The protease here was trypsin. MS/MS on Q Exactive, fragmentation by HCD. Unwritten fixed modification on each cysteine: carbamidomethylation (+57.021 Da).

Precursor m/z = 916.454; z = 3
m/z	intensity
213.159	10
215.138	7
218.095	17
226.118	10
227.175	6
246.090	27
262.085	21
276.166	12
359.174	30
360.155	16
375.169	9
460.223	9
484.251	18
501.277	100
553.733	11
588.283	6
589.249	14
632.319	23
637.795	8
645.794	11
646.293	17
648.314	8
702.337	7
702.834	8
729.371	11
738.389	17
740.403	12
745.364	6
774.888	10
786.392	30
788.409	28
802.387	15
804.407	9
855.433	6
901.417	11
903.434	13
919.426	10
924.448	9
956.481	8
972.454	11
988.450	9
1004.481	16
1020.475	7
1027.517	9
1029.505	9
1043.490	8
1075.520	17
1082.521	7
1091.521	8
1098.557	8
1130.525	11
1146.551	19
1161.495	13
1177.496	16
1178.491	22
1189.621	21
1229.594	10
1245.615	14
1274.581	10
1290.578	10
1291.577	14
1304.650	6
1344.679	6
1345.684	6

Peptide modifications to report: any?
Yes. Modification(s): oxidation on M9.

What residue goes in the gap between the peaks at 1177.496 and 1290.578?
The spacing of 113.082 matches leucine or isoleucine (L/I), whose residue mass is 113.084.

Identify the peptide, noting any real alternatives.
NMITGAAQM[Oxidation]DGAILVVAATDGVMPQTR
Conf.: almost certain, 98%

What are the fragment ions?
[(276.166, "y2"), (501.277, "y4"), (632.319, "y5"), (788.409, "y7"), (903.434, "y8"), (1004.481, "y9"), (1075.520, "y10"), (1146.551, "y11"), (1245.615, "y12"), (246.090, "b2"), (359.174, "b3"), (460.223, "b4"), (588.283, "b6"), (1177.496, "b12"), (1290.578, "b13"), (484.251, "y4-17"), (218.095, "a2"), (213.159, "internal LV"), (215.138, "internal IT"), (226.118, "internal PQ"), (227.175, "internal IL"), (1178.491, "b12 M+1"), (1291.577, "b13 M+1")]